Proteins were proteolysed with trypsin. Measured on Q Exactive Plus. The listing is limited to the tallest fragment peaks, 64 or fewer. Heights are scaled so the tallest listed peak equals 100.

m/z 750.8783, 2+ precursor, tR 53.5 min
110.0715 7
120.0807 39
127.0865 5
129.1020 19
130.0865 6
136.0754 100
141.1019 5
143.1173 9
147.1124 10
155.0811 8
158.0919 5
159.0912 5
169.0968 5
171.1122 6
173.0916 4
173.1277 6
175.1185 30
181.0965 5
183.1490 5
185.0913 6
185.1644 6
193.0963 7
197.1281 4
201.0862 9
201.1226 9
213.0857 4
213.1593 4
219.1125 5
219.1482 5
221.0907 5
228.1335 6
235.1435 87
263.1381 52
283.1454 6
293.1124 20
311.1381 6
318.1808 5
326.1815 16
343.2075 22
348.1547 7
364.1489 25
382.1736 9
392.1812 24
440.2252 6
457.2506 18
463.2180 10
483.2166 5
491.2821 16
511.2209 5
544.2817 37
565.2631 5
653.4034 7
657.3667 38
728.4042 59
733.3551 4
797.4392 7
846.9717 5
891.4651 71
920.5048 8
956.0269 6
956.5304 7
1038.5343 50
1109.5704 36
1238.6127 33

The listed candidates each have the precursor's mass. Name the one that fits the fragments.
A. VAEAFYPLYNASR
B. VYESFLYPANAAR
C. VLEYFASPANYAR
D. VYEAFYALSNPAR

D fits best. Ion matches (b and y): 3 for A, 5 for B, 2 for C and 13 for D.

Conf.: 0.99
Marked peaks: y1 at 175.1185, y3 at 343.2075, y4 at 457.2506, y5 at 544.2817, y6 at 657.3667, y7 at 728.4042, y8 at 891.4651, y9 at 1038.5343, y10 at 1109.5704, y11 at 1238.6127, b2 at 263.1381, b3 at 392.1812, b4 at 463.2180, y1-NH3 at 158.0919, y3-NH3 at 326.1815, y4-NH3 at 440.2252, a2 at 235.1435, PA-CO internal at 141.1019, PA internal at 169.0968, EA-CO internal at 173.0916, LS-CO internal at 173.1277, EA internal at 201.0862, LS internal at 201.1226, AF internal at 219.1125, FY-CO internal at 283.1454, YE internal at 293.1124, FY internal at 311.1381, EAF internal at 348.1547, YEA internal at 364.1489, AFY internal at 382.1736, YEAF internal at 511.2209, imm F at 120.0807, imm Y at 136.0754